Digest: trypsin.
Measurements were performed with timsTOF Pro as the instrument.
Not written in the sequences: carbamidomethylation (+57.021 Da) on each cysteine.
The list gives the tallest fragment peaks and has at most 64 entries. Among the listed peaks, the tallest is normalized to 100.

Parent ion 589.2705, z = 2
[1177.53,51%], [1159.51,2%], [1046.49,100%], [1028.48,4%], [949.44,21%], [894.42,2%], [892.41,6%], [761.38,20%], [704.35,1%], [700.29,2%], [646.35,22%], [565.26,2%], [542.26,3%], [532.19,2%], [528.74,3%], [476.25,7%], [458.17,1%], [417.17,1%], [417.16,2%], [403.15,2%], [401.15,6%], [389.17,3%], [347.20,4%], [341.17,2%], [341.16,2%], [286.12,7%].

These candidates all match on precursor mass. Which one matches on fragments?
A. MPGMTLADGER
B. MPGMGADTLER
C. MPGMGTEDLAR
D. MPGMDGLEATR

Choose D, MPGMDGLEATR. How many b and y ions match? 6 for A, 7 for B, 7 for C and 10 for D.

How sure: very high
What each peak is: y3+ 347.20; y4+ 476.25; y6+ 646.35; y7+ 761.38; y8+ 892.41; y9+ 949.44; y10+ 1046.49; b3+ 286.12; b4+ 417.16; b5+ 532.19; y10-H2O+ 1028.48; a4+ 389.17; p+ 1177.53; int(PGMD) 401.15; int(PGMDG) 458.17